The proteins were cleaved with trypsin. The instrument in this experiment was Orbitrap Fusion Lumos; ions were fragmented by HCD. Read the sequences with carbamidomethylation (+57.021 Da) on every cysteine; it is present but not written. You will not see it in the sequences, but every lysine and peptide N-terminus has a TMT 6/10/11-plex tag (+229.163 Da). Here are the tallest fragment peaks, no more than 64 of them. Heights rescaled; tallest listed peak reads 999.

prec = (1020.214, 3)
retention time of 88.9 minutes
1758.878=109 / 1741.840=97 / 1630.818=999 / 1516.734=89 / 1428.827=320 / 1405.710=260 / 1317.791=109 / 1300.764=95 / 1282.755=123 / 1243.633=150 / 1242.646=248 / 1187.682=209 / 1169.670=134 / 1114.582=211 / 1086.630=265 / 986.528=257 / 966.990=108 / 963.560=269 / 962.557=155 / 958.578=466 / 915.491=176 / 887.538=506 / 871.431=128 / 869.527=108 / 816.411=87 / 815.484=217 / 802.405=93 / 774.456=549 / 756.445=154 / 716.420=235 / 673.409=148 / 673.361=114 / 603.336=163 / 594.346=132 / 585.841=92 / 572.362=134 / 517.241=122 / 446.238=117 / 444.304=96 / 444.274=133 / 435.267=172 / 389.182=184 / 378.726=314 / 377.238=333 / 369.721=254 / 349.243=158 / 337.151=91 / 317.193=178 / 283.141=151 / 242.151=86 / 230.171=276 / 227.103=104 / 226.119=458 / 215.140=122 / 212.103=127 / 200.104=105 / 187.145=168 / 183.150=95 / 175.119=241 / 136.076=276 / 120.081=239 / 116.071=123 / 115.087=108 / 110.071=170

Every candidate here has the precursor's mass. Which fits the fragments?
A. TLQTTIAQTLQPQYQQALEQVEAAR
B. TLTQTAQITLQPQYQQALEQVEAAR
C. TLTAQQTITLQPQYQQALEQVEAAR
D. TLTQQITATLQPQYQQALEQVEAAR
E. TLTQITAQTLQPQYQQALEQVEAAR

Option A. Per candidate, the matched b and y ions number 22 for A, 19 for B, 17 for C, 18 for D and 20 for E.

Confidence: very strong
Matched peaks:
ion	m/z
immonium Y	136.08
y1	175.12
TI-CO internal	187.15
AQ internal	200.10
TI internal	215.14
QP internal	226.12
cleaved tag	230.17
LQ internal	242.15
y3	317.19
PQY internal	389.18
b2	444.30
y4	446.24
QPQY internal	517.24
b3	572.36
y6	673.36
b4	673.41
b5-H2O	756.45
b5	774.46
y7	802.41
b6-H2O	869.53
y15-NH3^2	871.43
b6	887.54
y8	915.49
b7	958.58
y9	986.53
b8	1086.63
y10	1114.58
b9-H2O	1169.67
b9	1187.68
y11	1242.65
y11 13C	1243.63
b10-H2O	1282.76
b10	1300.76
y12	1405.71
b11	1428.83
y13-NH3	1516.73
y14	1630.82
y15-NH3	1741.84
y15	1758.88